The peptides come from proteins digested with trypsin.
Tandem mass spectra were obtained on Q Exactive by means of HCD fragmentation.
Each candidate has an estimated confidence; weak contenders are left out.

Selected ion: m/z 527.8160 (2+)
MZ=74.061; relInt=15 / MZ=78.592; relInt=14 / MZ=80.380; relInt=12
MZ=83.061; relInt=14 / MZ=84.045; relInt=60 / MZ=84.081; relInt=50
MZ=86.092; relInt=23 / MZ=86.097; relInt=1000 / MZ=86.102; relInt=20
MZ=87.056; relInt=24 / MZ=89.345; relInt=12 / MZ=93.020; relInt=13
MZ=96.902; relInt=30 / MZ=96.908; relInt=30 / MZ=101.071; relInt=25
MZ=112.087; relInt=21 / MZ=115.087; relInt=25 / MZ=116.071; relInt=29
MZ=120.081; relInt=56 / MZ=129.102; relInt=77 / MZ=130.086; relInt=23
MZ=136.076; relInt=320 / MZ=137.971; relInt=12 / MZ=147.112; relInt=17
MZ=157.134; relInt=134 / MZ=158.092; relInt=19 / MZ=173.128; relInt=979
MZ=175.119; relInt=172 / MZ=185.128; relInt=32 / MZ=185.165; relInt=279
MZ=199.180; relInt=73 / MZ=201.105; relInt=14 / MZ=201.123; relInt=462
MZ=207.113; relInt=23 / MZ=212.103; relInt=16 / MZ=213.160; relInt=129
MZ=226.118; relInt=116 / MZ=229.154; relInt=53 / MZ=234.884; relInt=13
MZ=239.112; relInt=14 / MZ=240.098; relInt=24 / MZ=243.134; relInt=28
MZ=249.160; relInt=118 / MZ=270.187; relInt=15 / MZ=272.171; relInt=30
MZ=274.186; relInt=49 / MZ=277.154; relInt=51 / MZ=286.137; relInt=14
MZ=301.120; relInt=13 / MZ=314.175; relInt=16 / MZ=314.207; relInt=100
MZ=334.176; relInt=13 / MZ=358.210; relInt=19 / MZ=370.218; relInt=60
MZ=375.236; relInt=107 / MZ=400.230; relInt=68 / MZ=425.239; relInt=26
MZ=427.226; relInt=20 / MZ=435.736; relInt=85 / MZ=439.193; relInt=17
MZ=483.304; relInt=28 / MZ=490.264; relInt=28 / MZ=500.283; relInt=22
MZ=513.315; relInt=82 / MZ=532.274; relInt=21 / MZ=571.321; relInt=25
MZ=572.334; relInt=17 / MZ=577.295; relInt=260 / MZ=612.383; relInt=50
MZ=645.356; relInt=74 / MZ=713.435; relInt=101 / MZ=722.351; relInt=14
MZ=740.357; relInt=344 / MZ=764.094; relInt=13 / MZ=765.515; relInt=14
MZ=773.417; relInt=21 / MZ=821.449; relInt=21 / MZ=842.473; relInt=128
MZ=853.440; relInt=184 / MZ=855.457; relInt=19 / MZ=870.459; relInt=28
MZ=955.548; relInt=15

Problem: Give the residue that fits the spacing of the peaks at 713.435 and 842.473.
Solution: With a residue mass of 129.043, glutamate (E) matches the gap of 129.038.

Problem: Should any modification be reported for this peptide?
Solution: No modification to report.

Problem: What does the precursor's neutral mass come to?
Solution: The expression (m/z − 1.00728) × 2 evaluates to 1053.617 Da.

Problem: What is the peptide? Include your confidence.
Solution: VLETVIQRP
Chance of being right: 99%
Also possible: none close

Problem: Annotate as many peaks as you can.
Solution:
* 86.10 = L/I immonium
* 185.17 = a2
* 213.16 = b2
* 842.47 = y7
* 713.44 = y6
* 314.21 = a3
* 513.32 = y4
* 400.23 = y3
* 84.05 = E-H2O immonium
* 612.38 = y5
* 272.17 = y2
* 116.07 = y1
* 425.24 = b4-H2O
* 101.07 = Q immonium
* 112.09 = R-NH3 immonium
* 955.55 = y8
* 74.06 = T immonium

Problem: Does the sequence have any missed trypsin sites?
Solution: There are none.